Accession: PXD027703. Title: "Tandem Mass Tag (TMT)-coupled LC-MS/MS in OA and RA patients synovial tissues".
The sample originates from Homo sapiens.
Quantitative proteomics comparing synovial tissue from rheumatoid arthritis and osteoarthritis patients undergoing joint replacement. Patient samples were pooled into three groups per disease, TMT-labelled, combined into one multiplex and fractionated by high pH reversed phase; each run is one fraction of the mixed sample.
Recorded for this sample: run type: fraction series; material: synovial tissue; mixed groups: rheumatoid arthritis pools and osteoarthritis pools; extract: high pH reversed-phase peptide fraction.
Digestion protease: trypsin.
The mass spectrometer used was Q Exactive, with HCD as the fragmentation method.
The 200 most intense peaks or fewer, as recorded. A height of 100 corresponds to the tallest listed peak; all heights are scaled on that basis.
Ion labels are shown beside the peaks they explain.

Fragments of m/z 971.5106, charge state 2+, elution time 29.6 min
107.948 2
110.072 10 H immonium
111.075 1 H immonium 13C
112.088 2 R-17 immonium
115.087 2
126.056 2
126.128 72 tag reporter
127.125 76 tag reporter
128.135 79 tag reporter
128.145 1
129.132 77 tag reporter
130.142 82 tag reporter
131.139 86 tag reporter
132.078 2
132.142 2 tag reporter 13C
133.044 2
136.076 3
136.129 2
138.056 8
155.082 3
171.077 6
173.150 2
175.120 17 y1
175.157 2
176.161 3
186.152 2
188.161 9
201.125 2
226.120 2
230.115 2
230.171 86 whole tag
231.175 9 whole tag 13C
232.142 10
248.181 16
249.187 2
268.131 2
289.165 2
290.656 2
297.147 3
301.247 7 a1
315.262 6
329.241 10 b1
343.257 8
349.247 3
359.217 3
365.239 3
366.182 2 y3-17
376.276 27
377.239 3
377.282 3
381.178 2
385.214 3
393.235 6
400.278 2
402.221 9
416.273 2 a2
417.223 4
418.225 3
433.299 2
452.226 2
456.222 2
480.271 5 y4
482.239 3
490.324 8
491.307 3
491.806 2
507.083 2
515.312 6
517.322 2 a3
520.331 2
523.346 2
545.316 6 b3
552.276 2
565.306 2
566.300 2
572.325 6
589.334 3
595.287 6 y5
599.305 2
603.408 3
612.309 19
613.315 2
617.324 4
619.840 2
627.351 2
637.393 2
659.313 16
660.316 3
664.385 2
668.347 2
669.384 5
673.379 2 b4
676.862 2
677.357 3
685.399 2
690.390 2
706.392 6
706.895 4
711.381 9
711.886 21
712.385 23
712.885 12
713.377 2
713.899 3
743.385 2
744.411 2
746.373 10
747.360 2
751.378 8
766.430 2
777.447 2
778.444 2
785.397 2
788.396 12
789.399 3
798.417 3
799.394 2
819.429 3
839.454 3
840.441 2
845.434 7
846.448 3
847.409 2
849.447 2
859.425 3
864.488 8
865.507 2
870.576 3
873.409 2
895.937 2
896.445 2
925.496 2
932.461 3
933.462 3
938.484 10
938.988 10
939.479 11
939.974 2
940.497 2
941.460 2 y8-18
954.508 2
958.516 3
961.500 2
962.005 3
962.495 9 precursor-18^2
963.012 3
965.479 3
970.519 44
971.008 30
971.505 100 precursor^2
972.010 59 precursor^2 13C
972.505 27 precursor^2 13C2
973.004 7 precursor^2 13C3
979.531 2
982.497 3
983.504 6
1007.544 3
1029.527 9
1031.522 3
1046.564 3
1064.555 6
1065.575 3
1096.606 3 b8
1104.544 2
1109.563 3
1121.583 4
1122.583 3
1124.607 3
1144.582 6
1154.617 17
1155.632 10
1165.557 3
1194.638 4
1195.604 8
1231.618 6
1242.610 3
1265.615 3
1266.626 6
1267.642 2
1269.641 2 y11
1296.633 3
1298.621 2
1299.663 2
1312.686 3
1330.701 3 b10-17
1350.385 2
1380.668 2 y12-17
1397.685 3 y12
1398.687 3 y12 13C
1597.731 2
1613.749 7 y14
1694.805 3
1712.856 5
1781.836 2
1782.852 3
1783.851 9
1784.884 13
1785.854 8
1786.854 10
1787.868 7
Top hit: [TMT6plex]-VDTQPNVLHNDPHAR, probability 0.90
Mods: a TMT 6/10/11-plex tag on the N-terminus
Formula: C80[13C]4H133N26[15N]O26
Monoisotopic mass: 1941.0020 Da
Backbone bonds with an ion: 7 of 14
Residues the ladder does not order: D2-T3, P5-L8, H9-N10, P12-A14